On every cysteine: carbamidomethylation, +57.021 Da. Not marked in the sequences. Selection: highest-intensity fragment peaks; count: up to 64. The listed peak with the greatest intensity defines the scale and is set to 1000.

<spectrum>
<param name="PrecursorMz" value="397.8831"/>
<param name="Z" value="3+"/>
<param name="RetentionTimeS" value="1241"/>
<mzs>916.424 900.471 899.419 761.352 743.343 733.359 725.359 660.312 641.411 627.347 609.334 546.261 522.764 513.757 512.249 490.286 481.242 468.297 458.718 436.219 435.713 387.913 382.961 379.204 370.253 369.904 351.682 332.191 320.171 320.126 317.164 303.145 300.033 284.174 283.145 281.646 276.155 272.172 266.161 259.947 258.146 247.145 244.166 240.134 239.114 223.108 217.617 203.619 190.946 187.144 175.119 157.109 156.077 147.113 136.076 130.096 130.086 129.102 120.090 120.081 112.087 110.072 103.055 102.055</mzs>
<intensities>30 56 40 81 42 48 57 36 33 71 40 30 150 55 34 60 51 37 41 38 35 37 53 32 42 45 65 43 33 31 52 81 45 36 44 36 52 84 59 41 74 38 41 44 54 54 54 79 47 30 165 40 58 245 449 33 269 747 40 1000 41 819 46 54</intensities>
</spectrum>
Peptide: KYSSVHTIEK (firm, 99%)
Elemental formula: C53H86N14O17
Calculated monoisotopic mass: 1190.6295 Da
Error: -1.7 ppm
Share of listed intensity explained: 47%
Bond coverage: 5 of 9
Measured neutral mass: 1190.627 Da
Order not fixed by the main ion series: K1-Y2, S3-V5, T7-I8
Annotation: 110.07: Imm-H, 129.10: y1-H2O, 136.08: Imm-Y, 130.09: y1-NH3, 147.11: y1, 258.15: y2-H2O, 627.35: y5, 351.68: b6^2+, 490.29: y4, 900.47: y8, 102.06: Imm-E, 276.16: y2, 481.24: internal HTIE, 609.33: y5-H2O

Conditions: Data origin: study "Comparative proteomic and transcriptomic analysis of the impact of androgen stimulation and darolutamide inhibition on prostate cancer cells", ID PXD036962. Taxon: Homo sapiens. Sample conditions: strain: VCaP; material: prostate cancer cell line. Peptides were produced with trypsin as the protease. MS2 spectra: HCD, acquired on Q Exactive Plus.